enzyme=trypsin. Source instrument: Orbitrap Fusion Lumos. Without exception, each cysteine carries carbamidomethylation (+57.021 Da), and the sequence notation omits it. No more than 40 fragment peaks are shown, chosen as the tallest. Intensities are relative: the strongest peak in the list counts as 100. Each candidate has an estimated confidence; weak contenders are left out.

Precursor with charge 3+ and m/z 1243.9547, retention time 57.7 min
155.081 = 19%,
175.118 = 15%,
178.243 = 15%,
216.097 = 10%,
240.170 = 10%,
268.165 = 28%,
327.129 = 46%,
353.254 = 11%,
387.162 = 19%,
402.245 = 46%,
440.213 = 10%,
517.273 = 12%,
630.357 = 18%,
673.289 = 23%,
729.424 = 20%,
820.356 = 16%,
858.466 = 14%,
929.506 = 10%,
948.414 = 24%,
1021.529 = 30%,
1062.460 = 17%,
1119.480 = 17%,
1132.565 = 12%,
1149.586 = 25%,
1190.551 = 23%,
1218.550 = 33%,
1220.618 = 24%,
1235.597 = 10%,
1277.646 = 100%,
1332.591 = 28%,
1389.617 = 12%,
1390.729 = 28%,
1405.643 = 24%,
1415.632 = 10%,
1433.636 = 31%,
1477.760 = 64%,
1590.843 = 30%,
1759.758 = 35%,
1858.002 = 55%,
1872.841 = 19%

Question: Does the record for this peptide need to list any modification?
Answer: No modification to report.

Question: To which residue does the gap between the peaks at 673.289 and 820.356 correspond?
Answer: Between the peaks lies a gap of 147.067, matching phenylalanine (F), for which the residue mass is 147.068.

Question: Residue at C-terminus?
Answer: Arginine, symbol R.

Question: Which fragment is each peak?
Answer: 175.118 y1, 402.245 y3, 517.273 y4, 630.357 y5, 729.424 y6, 858.466 y7, 1021.529 y8, 1149.586 y9, 1220.618 y10, 1277.646 y11, 1390.729 y12, 1477.760 y13, 1590.843 y14, 1858.002 y17, 929.506 y17^2+, 387.162 b3, 673.289 b6, 820.356 b7, 948.414 b8, 1062.460 b9, 1119.480 b10, 1218.550 b11, 1332.591 b12, 1433.636 b13, 1759.758 b16, 1872.841 b17, 1132.565 y9-NH3, 1415.632 b13-H2O, 1190.551 a11, 1405.643 a13, 155.081 int PG, 216.097 int NT, 268.165 int LPG, 327.129 int PND, 440.213 int PNDL

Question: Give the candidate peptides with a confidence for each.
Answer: RDDTGQFQNGVNTPNDLPGLLSLGAQYEVLDNLR
Match confidence: near certain

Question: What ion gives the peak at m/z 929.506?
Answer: The m/z 929.506 peak is y17^2+, meaning the last 17 residues (PGLLSLGAQYEVLDNLR), charge 2+.

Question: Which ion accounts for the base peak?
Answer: m/z 1277.646 is assigned as y11, that is, the last 11 residues (GAQYEVLDNLR), charge 1+.

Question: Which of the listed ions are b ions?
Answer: b3, b6, b7, b8, b9, b10, b11, b12, b13, b16 and b17.